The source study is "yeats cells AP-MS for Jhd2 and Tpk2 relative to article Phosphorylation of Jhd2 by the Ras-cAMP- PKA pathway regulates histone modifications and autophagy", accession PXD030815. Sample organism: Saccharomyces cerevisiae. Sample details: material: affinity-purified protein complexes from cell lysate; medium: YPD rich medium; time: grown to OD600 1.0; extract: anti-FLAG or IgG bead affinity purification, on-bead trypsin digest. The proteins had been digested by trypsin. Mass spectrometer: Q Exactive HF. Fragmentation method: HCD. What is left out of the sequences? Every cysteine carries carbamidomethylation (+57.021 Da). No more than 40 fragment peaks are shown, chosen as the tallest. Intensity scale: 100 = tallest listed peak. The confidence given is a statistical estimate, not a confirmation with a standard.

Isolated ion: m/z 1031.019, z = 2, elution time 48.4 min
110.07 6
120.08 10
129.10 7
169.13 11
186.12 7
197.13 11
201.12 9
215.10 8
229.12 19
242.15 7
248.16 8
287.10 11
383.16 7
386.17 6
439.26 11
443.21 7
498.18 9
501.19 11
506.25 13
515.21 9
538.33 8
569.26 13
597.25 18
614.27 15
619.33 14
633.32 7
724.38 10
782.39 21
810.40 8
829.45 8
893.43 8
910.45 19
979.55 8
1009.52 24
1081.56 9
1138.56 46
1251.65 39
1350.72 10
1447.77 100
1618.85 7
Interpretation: IDVDGNPVIEVQYLEETK [very high, 99%]
Chemical formula: C91H145N21O33
Monoisotopic mass: 2060.0314 Da
Matched intensity: 77%
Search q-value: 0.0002
Measured neutral mass: 2060.023 Da
Order not fixed by the main ion series: I1-D2, V3-D4, G5-N6, T17-K18
Fragment assignments:
110.07 6 unassigned
120.08 10 unassigned
129.10 7 y_1-H2O
169.13 11 internal-PV-CO
186.12 7 unassigned
197.13 11 internal-PV
201.12 9 a_2
215.10 8 internal-DV
229.12 19 b_2
242.15 7 unassigned
248.16 8 y_2
287.10 11 internal-DGN
383.16 7 unassigned
386.17 6 internal-VDGN
439.26 11 internal-PVIE
443.21 7 b_4
498.18 9 unassigned
501.19 11 unassigned
506.25 13 y_4
515.21 9 unassigned
538.33 8 unassigned
569.26 13 unassigned
597.25 18 b_6-NH3
614.27 15 unassigned
619.33 14 y_5
633.32 7 unassigned
724.38 10 y_12^2+
782.39 21 y_6
810.40 8 b_8
829.45 8 unassigned
893.43 8 y_7-NH3
910.45 19 y_7
979.55 8 unassigned
1009.52 24 y_8
1081.56 9 unassigned
1138.56 46 y_9
1251.65 39 y_10
1350.72 10 y_11
1447.77 100 y_12
1618.85 7 y_14